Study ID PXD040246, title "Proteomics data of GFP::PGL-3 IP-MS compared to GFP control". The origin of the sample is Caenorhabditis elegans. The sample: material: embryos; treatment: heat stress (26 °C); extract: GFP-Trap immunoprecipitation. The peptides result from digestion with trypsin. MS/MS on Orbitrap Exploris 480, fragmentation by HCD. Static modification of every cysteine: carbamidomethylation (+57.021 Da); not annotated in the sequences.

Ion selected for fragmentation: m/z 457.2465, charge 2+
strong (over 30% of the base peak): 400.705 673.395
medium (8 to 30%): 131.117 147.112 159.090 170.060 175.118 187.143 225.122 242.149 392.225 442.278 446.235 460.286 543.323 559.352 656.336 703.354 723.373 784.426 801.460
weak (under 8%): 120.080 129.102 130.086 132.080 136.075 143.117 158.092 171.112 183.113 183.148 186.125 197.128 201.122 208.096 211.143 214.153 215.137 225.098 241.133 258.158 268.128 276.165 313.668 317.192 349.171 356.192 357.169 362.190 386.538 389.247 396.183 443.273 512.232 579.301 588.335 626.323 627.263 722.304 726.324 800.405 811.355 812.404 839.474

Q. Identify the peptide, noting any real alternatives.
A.
* LPCTPVAR (90%)

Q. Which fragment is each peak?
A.
ion	m/z
y1	175.118
y4	442.278
y5	543.323
y6	703.354
y7	800.405
y7²⁺	400.705
b2	211.143
y1-NH3	158.092
a2	183.148

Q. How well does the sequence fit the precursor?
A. Calculated m/z 457.2498 implies an error of -7.3 ppm.

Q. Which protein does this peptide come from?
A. WD_REPEATS_REGION domain-containing protein (swan-2, Q93759), residues 390 to 397.

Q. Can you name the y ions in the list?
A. y1, y4, y5, y6 and y7.